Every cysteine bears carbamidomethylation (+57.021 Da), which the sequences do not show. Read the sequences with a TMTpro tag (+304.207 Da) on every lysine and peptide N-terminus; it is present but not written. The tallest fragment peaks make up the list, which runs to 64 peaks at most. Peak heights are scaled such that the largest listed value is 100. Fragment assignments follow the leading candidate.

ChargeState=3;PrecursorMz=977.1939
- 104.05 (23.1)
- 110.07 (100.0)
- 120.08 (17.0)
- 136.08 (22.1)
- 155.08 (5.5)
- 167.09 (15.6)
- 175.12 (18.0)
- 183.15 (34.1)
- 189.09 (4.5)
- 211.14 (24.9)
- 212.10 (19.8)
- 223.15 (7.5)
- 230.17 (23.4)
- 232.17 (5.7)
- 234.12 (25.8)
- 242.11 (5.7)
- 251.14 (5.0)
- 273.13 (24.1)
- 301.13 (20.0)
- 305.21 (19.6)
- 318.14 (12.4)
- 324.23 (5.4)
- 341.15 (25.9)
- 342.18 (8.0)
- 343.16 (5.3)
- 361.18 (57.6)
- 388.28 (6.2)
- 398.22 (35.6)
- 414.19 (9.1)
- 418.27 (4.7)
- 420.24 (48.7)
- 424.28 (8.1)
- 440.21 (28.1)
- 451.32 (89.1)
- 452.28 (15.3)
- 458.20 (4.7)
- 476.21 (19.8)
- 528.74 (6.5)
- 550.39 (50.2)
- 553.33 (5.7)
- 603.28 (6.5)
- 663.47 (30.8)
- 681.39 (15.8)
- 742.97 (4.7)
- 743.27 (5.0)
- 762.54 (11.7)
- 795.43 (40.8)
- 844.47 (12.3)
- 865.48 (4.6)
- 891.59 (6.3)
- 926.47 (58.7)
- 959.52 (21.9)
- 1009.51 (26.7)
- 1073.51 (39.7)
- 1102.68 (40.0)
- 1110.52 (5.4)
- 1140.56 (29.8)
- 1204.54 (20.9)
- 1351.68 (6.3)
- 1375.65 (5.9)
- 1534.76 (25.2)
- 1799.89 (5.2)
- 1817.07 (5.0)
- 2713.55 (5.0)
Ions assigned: immonium M = 104.05; immonium H = 110.07; immonium F = 120.08; immonium Y = 136.08; internal PI-28 = 183.15; internal PI = 211.14; internal PN = 212.10; internal HY-28 = 273.13; internal HY = 301.13; tag ion = 305.21; internal PII = 324.23; internal PNE = 341.15; internal MPI = 342.18; internal NEV = 343.16; internal PNEV = 440.21; y1 = 451.32; b1 = 452.28; y2 = 550.39; b2 = 553.33; y3 = 663.47; b3 = 681.39; y4 = 762.54; b4 = 795.43; y5 = 891.59; b5 = 926.47; b6-64 = 1009.51; b6 = 1073.51; y7 = 1102.68; b7-64 = 1140.56; b7 = 1204.54
Leading candidate: FTQNMM[+15.9949]MPIIHYPNEVIVK (prob. 98%)
Modifications: oxidation on M6
Precursor mass error: +1.3 ppm
Bonds covered: 13 of 18
Protein: NAD(P)H oxidoreductase RTN4IP1, mitochondrial (RTN4IP1, Q8WWV3)
Location: 59-77
Organism: Homo sapiens
Measured neutral mass: 2928.560 Da

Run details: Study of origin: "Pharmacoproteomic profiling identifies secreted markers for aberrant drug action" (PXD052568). The sample was taken from Homo sapiens. Sample details: strain: HepaRG. Cleaved with trypsin.